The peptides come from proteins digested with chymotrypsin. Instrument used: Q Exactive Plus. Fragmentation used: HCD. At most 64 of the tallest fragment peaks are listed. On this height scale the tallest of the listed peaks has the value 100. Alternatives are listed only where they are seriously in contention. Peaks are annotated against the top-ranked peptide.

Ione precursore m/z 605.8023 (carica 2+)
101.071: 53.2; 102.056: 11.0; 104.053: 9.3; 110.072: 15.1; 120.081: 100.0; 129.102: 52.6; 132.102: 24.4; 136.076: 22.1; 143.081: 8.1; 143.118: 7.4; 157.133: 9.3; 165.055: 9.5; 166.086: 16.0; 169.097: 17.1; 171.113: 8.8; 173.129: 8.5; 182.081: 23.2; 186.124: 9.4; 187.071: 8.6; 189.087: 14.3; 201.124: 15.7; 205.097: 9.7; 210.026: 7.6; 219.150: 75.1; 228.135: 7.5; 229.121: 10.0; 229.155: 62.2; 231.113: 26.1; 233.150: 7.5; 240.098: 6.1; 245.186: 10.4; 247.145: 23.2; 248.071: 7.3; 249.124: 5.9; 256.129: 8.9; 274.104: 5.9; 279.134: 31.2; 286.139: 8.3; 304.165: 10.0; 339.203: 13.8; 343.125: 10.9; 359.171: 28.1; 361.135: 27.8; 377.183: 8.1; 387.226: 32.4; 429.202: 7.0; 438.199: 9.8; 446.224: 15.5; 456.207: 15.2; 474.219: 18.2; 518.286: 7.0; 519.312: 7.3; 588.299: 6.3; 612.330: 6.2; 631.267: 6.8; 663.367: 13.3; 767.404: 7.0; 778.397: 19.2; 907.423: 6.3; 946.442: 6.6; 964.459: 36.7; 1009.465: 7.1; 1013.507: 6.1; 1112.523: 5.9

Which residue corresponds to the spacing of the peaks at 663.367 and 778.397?
The step is 115.030; aspartate (D) has residue mass 115.027 and matches it.

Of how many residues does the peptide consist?
12 residues.

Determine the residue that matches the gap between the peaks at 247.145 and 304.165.
The residue matching the gap of 57.020 is glycine (G), residue mass 57.021.

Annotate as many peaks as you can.
102.056 is imm(E), 120.081 is imm(F), 132.102 is y1+, 219.150 is a2+, 233.150 is y2+, 247.145 is b2+, 304.165 is b3+, 474.219 is y10-NH3++, 519.312 is y5+, 663.367 is y7+, 778.397 is y8+, 946.442 is y10-H2O+, 964.459 is y10+

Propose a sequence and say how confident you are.
VFGEDGSGKTTL
Confidence: very strong